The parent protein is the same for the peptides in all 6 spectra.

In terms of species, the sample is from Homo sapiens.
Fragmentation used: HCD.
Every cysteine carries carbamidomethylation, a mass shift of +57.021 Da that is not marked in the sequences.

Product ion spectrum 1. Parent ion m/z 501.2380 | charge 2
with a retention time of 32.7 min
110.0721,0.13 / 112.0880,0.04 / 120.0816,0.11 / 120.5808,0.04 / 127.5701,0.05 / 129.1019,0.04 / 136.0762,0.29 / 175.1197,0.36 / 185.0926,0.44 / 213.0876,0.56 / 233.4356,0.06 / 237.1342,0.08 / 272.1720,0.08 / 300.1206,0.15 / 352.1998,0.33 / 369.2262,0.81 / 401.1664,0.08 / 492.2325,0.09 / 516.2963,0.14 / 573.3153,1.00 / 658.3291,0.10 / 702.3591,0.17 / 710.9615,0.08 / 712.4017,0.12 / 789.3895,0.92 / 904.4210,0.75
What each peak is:
y1 175.1197
y2 272.1720
y3 369.2262
y4 516.2963
y5 573.3153
y6 702.3591
y7 789.3895
y8 904.4210
b2 213.0876
b3 300.1206
y3-NH3 352.1998
a2 185.0926
precursor-H2O²⁺ 492.2325
imm R-NH3 112.0880
imm F 120.0816
Leading candidate: PDSEGFPPR
Conf.: high

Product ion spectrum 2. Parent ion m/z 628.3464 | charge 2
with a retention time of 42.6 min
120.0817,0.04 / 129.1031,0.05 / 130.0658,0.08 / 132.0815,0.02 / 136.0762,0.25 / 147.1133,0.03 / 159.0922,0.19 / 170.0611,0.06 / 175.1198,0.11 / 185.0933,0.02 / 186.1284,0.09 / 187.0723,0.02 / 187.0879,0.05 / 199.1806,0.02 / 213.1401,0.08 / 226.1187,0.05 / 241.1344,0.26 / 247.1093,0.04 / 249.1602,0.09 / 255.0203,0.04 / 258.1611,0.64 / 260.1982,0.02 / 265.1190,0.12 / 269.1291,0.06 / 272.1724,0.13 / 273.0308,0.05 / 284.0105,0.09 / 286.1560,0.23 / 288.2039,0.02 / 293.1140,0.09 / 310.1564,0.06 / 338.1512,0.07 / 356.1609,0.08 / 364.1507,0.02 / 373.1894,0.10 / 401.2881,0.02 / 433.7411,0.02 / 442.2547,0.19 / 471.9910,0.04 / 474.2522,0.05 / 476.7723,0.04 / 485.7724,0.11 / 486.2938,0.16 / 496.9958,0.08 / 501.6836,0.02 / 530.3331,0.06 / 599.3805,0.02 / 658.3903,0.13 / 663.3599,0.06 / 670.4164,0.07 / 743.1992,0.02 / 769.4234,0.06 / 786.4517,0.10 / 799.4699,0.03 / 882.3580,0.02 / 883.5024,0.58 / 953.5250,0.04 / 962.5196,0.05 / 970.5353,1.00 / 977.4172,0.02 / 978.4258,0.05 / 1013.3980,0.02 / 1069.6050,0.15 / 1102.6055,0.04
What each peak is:
y1 175.1198
y2 288.2039
y3 401.2881
y4 530.3331
y5 658.3903
y6 786.4517
y7 883.5024
y7²⁺ 442.2547
y8 970.5353
y8²⁺ 485.7724
y9 1069.6050
b2 286.1560
b3 373.1894
y6-NH3 769.4234
y7-NH3²⁺ 433.7411
a2 258.1611
int SP 185.0933
int PQ 226.1187
imm W 159.0922
Leading candidate: WVSPQQELLR
Conf.: high

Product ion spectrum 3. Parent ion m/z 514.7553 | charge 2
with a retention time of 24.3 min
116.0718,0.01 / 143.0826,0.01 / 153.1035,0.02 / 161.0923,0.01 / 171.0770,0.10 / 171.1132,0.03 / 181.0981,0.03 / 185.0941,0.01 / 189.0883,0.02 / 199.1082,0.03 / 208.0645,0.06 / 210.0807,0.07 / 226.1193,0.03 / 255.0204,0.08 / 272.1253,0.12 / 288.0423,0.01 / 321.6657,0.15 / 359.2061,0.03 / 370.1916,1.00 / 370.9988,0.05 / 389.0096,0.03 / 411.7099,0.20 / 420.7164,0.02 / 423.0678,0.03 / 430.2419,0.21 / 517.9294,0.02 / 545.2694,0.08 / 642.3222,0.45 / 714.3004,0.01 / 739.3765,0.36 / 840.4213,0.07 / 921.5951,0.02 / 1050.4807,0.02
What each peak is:
y3 359.2061
y4 430.2419
y5 545.2694
y6 642.3222
y6²⁺ 321.6657
y7 739.3765
y7²⁺ 370.1916
y8 840.4213
y8²⁺ 420.7164
b2 189.0883
y8-H2O²⁺ 411.7099
b2-H2O 171.0770
b3-H2O 272.1253
a2 161.0923
int TP-CO 171.1132
int TP-H2O 181.0981
int PS 185.0941
int TP 199.1082
Leading candidate: STTPPDAPSR
Conf.: high

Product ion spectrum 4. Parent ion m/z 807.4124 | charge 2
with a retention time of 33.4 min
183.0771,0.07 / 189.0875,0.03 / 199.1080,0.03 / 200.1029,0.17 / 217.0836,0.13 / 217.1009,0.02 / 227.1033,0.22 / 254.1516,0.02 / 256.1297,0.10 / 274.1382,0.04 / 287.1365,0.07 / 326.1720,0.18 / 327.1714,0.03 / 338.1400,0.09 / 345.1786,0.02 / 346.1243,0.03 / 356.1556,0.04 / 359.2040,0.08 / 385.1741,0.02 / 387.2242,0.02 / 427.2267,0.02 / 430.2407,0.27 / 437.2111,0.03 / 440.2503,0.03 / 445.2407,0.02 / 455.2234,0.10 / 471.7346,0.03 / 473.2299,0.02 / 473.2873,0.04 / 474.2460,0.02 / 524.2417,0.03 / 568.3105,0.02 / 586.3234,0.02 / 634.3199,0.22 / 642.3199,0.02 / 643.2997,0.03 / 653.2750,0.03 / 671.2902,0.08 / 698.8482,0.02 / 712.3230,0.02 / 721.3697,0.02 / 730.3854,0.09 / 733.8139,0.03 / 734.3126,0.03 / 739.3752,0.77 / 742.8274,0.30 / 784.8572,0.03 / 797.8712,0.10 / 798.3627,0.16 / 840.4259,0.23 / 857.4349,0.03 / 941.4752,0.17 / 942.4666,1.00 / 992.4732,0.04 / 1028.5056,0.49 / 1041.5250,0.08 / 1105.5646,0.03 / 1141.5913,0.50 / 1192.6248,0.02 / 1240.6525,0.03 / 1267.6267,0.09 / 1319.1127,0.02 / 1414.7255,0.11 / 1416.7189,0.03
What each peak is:
y3 359.2040
y4 430.2407
y6 642.3199
y7 739.3752
y8 840.4259
y9 941.4752
y10 1028.5056
y11 1141.5913
y12 1240.6525
y14 1414.7255
b2 200.1029
b3 287.1365
b5 473.2299
b6 586.3234
y7-H2O 721.3697
y14-H2O²⁺ 698.8482
b2-NH3 183.0771
b4-H2O 356.1556
b5-H2O 455.2234
b6-H2O 568.3105
b9-H2O 857.4349
a5 445.2407
int ST 189.0875
int TP 199.1080
int APS 256.1297
int SSV 274.1382
int SSVL 387.2242
Leading candidate: AQSSVLSTTPPDAPSR
Conf.: high

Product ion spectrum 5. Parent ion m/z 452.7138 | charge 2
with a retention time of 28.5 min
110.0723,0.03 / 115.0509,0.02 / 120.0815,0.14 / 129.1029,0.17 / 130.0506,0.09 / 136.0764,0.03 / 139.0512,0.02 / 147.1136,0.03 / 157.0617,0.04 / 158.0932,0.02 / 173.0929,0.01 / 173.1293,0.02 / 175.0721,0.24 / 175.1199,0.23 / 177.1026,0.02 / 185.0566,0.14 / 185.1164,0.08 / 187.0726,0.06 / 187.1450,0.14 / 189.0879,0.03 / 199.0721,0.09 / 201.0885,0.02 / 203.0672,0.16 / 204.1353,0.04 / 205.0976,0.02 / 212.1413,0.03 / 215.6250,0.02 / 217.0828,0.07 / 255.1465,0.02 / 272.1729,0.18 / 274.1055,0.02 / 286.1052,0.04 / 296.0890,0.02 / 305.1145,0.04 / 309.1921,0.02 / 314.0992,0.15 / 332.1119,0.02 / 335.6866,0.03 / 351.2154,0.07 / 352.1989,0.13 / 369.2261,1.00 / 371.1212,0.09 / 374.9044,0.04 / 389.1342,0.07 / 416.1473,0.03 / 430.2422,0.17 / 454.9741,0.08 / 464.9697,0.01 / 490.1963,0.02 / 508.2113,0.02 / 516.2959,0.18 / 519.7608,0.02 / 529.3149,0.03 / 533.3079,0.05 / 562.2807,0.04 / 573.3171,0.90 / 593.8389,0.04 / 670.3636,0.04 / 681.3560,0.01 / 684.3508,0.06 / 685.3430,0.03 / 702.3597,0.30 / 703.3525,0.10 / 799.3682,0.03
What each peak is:
y1 175.1199
y2 272.1729
y3 369.2261
y4 516.2959
y5 573.3171
y6 702.3597
b2 203.0672
b3 332.1119
b4 389.1342
y1-NH3 158.0932
y2-NH3 255.1465
y3-H2O 351.2154
y3-NH3 352.1989
y6-H2O 684.3508
b2-H2O 185.0566
b3-H2O 314.0992
b4-H2O 371.1212
a2 175.0721
int GF-CO 177.1026
int EG 187.0726
int SE-CO 189.0879
int SE-H2O 199.0721
int GF 205.0976
int SE 217.0828
int SEG 274.1055
imm F 120.0815
Leading candidate: DSEGFPPR
Conf.: high

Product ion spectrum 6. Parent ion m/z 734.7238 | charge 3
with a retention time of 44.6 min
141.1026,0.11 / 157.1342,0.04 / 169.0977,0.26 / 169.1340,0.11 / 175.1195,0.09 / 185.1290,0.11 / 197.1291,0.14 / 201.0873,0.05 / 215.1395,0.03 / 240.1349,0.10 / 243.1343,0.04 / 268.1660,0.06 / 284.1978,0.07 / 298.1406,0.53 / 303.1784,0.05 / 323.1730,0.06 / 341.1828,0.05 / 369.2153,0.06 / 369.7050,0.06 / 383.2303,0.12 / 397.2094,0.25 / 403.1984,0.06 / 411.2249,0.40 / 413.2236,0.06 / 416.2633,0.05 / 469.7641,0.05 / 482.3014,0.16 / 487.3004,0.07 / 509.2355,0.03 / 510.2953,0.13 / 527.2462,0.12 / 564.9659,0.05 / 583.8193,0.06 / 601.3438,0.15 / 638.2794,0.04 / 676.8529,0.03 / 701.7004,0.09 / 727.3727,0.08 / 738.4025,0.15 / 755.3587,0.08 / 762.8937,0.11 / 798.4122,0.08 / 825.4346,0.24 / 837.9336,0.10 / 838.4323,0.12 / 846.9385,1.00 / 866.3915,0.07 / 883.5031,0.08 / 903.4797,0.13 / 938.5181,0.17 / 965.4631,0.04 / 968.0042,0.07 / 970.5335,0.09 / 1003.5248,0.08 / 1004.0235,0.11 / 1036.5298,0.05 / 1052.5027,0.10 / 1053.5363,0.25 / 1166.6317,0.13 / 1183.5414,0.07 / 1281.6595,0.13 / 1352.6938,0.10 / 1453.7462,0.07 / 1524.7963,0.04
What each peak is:
y1 175.1195
y2 303.1784
y3 416.2633
y4 487.3004
y5 601.3438
y6 738.4025
y6²⁺ 369.7050
y7 825.4346
y7²⁺ 413.2236
y8 938.5181
y8²⁺ 469.7641
y10 1166.6317
y10²⁺ 583.8193
y11 1281.6595
y12 1352.6938
y12²⁺ 676.8529
y13 1453.7462
y13²⁺ 727.3727
y14²⁺ 762.8937
y15²⁺ 798.4122
y16²⁺ 846.9385
y17²⁺ 903.4797
y18²⁺ 968.0042
y19²⁺ 1003.5248
y20³⁺ 701.7004
b2 197.1291
b3 268.1660
b4 397.2094
b5 510.2953
b11 1036.5298
y16-H2O²⁺ 837.9336
y16-NH3²⁺ 838.4323
a2 169.1340
a4 369.2153
a5 482.3014
int PA-CO 141.1026
int AL-CO 157.1342
int PA 169.0977
int AL 185.1290
int AE 201.0873
int EL-CO 215.1395
int PAA 240.1349
int EL 243.1343
int PAE 298.1406
int PAAT 341.1828
int PAEL 411.2249
int PAATAD 527.2462
y19²⁺ isotope 1004.0235
Leading candidate: VPAELPAATADLDLSHNALQR
Conf.: high

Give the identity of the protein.
Amphoterin-induced protein 3 (AMIGO3, Q86WK7).

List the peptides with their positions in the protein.
PDSEGFPPR (21-29), DSEGFPPR (22-29), VPAELPAATADLDLSHNALQR (55-75), WVSPQQELLR (311-320), AQSSVLSTTPPDAPSR (431-446), STTPPDAPSR (437-446).

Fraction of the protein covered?
The covered part amounts to 56 of 504 residues (11%).